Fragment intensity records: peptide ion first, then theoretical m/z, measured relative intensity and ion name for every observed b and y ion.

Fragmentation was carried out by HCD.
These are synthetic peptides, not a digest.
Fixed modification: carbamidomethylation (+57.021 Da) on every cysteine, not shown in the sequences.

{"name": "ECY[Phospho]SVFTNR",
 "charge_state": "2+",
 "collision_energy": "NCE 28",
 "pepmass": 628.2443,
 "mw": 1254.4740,
 "moz": [175.119, 289.162, 290.081, 390.210, 533.110, 537.278, 563.723, 620.142, 636.346, 723.378, 966.408],
 "intensity": [9, 15, 7, 54, 1, 100, 10, 1, 26, 39, 41],
 "ann": ["y1", "y2", "b2", "y3", "b3", "y4", "y8 2+", "b4", "y5", "y6", "y7"]}

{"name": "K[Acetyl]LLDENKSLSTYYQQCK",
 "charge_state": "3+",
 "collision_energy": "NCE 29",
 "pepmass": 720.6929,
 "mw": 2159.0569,
 "moz": [147.113, 284.197, 307.143, 397.281, 435.202, 485.764, 495.721, 512.308, 563.261, 703.343, 726.324, 755.393, 760.364, 824.885, 882.399, 889.387, 938.941, 970.520, 990.435, 995.483, 1077.467, 1190.551, 1277.583],
 "intensity": [6, 68, 29, 27, 17, 6, 4, 7, 23, 5, 54, 5, 8, 7, 36, 33, 100, 7, 28, 18, 55, 19, 24],
 "ann": ["y1", "b2", "y2", "b3", "y3", "b8 2+", "y7 2+", "b4", "y4", "y11 2+", "y5", "b6", "y12 2+", "y13 2+", "y14 2+", "y6", "y15 2+", "b8", "y7", "y16 2+", "y8", "y9", "y10"]}

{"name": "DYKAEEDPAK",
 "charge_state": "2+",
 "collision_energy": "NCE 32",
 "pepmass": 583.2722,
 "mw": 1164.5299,
 "moz": [147.113, 218.150, 279.098, 315.203, 407.193, 430.230, 444.227, 478.230, 525.759, 559.272, 607.272, 688.315, 736.315, 759.352, 851.342, 887.447, 1019.432],
 "intensity": [23, 9, 4, 100, 4, 7, 38, 12, 31, 9, 5, 19, 11, 77, 28, 18, 4],
 "ann": ["y1", "y2", "b2", "y3", "b3", "y4", "y8 2+", "b4", "y9 2+", "y5", "b5", "y6", "b6", "y7", "b7", "y8", "b9"]}

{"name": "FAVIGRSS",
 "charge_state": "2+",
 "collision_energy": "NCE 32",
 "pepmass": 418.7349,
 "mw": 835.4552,
 "moz": [193.082, 219.113, 260.148, 318.181, 349.183, 406.204, 519.289, 618.357, 689.394],
 "intensity": [2, 56, 2, 7, 2, 55, 87, 100, 41],
 "ann": ["y2", "b2", "y5 2+", "b3", "y3", "y4", "y5", "y6", "y7"]}

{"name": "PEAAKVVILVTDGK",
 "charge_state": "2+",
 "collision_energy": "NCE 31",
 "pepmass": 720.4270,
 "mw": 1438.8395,
 "moz": [147.113, 204.134, 227.103, 298.140, 319.161, 369.177, 420.209, 497.272, 519.277, 536.342, 596.340, 607.379, 632.361, 671.901, 695.409, 745.445, 808.493, 844.514, 921.577, 943.582, 1020.645, 1071.677, 1142.714, 1213.751, 1236.720],
 "intensity": [27, 67, 67, 93, 40, 73, 67, 47, 40, 7, 53, 40, 40, 33, 33, 47, 33, 93, 33, 100, 20, 47, 27, 33, 13],
 "ann": ["y1", "y2", "b2", "b3", "y3", "b4", "y4", "b5", "y5", "y10 2+", "b6", "y12 2+", "y6", "y13 2+", "b7", "y7", "b8", "y8", "b9", "y9", "b10", "y10", "y11", "y12", "b12"]}

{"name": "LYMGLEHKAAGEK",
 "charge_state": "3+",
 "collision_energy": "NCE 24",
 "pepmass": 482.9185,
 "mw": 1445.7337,
 "moz": [147.113, 277.155, 370.706, 475.251, 491.769, 520.280, 585.800, 586.300, 603.346, 667.332, 740.405, 869.448, 1039.553],
 "intensity": [1, 12, 1, 2, 2, 19, 100, 55, 1, 36, 2, 1, 1],
 "ann": ["y1", "b2", "y7 2+", "y5", "y9 2+", "y10 2+", "y11 2+", "b11 2+", "y6", "y12 2+", "y7", "y8", "y10"]}

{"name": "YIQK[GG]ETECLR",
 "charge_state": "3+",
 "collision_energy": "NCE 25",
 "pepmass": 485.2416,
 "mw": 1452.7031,
 "moz": [175.119, 224.620, 277.155, 288.203, 339.666, 405.213, 439.224, 448.234, 503.746, 525.256, 577.276, 589.285, 645.827, 647.351, 678.324, 776.394, 807.367, 1049.504],
 "intensity": [13, 5, 54, 13, 7, 16, 7, 64, 3, 54, 69, 100, 41, 5, 92, 11, 47, 7],
 "ann": ["y1", "y3 2+", "b2", "y2", "y5 2+", "b3", "b6 2+", "y3", "b7 2+", "y7 2+", "y4", "y8 2+", "y9 2+", "b4", "y5", "b5", "y6", "y7"]}